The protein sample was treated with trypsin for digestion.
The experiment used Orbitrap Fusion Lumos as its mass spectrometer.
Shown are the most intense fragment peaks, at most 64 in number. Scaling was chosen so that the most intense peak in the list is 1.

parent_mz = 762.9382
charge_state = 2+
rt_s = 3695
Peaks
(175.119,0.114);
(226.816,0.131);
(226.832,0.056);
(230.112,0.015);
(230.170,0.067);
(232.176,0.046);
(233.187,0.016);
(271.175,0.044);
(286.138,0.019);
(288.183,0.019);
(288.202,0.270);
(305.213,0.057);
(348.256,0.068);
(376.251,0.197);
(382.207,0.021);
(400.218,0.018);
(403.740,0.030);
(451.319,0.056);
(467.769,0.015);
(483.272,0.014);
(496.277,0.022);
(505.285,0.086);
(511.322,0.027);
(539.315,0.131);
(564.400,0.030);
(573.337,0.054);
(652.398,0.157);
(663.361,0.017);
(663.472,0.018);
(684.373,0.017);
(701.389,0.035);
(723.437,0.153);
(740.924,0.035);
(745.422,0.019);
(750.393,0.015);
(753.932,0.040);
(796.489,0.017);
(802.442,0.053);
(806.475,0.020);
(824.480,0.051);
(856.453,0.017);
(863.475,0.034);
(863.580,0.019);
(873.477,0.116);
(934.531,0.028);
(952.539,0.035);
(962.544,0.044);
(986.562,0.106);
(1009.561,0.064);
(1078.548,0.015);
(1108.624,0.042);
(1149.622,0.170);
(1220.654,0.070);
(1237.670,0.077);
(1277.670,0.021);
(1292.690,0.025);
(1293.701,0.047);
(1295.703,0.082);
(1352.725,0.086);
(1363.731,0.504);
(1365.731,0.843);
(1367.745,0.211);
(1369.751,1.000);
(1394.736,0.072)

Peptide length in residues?
11 amino acid residues.

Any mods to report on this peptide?
Yes. Reportable: a TMTpro tag on the N-terminus.

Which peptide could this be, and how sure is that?
[TMTpro]-AYLATQGVEIR
Est. probability: 99%

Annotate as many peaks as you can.
* 175.119 = y1
* 271.175 = y2-NH3
* 286.138 = internal GVE
* 288.202 = y2
* 305.213 = tag ion
* 348.256 = a1
* 376.251 = b1
* 400.218 = y3-NH3
* 511.322 = a2
* 539.315 = b2
* 573.337 = y5
* 652.398 = b3
* 701.389 = y6
* 723.437 = b4
* 753.932 = prec-H2O++
* 796.489 = a5
* 802.442 = y7
* 806.475 = b5-H2O
* 824.480 = b5
* 856.453 = y8-NH3
* 873.477 = y8
* 934.531 = b6-H2O
* 952.539 = b6
* 986.562 = y9
* 1009.561 = b7
* 1108.624 = b8
* 1149.622 = y10
* 1220.654 = b9-NH3
* 1237.670 = b9
Likely interfering peptide: [TMTpro]-ATGESIVLK[TMTpro], charge 2, m/z 763.48; its peaks: y1 451.319, y2 564.400, b4 663.361, y3 663.472, b5 750.393, b6 863.475, b7 962.544